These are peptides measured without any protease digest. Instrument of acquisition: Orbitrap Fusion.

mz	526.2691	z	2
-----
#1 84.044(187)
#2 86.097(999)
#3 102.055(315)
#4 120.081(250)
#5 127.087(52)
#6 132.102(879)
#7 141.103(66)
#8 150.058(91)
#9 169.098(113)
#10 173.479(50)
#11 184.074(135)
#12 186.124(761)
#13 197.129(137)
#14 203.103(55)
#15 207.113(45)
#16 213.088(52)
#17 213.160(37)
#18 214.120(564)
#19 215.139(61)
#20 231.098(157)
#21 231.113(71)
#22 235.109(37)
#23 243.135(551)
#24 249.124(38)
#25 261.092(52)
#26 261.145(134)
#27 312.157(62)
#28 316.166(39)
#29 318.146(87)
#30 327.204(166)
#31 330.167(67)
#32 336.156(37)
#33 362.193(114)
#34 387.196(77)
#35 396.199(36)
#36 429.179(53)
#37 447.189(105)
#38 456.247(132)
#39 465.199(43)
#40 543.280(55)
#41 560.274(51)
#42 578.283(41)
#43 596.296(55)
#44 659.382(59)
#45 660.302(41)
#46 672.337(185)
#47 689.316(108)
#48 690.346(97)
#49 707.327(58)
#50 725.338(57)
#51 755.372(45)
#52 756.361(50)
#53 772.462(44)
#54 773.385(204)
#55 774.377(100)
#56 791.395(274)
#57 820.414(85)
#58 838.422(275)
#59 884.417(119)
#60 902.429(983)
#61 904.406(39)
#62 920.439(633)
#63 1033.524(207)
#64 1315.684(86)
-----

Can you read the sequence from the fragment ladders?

The neutral mass of the precursor (m/z 526.2691, 2+) is 1050.524 Da.

y series | from C-terminus | start H2O + H+ (19.018):
y1 132.102: +113.084 = L/I
y2 261.145: +129.043 = E
y3 362.193: +101.048 = T
y5 596.296: +234.103 = a gap that may be A + Y, or F + S, or H + P (this step gives no order)
y6 725.338: +129.042 = E
y7 838.422: +113.084 = L/I
Between the last y ion and the whole peptide (MH+): 213.11 = a gap that may be G + R, or N + V (this step gives no order)

b ladder, read from the N-terminal end, beginning with a proton (1.007):
b2 214.120: +213.113 = a gap that may be G + R, or N + V (this step gives no order)
b3 327.204: +113.084 = L/I
b4 456.247: +129.043 = E
b5 543.280: +87.033 = S
b6 690.346: +147.066 = F
b7 791.395: +101.049 = T
b8 920.439: +129.044 = E
Taking water and the last b ion from MH+ leaves 113.08 = L/I

Partial sequence: <gap 213.113>LESFTEL. Leu and Ile weigh the same, so both are written L.

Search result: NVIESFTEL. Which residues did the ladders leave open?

The gap of 213.113 is NV, calculated 213.111.
The whole peptide comes to 1050.523 Da, against 1050.524 measured.

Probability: 0.99
Assignments: 84.044 = immonium E-H2O; 86.097 = immonium L/I; 102.055 = immonium E; 120.081 = immonium F; 132.102 = y1; 186.124 = a2; 203.103 = int(TE-CO); 207.113 = int(SF-CO); 213.088 = int(TE-H2O); 213.160 = int(VI); 214.120 = b2; 231.098 = int(TE); 231.113 = int(FT-H2O); 235.109 = int(SF); 243.135 = y2-H2O; 249.124 = int(FT); 261.145 = y2; 312.157 = int(IES-H2O); 318.146 = int(SFT-H2O); 327.204 = b3; 330.167 = int(IES); 336.156 = int(SFT); 362.193 = y3; 456.247 = b4; 465.199 = int(ESFT); 543.280 = b5; 578.283 = y5-H2O; 596.296 = y5; 672.337 = b6-H2O; 690.346 = b6; 707.327 = y6-H2O; 725.338 = y6; 773.385 = b7-H2O; 774.377 = b7-NH3; 791.395 = b7; 820.414 = y7-H2O; 838.422 = y7; 902.429 = b8-H2O; 920.439 = b8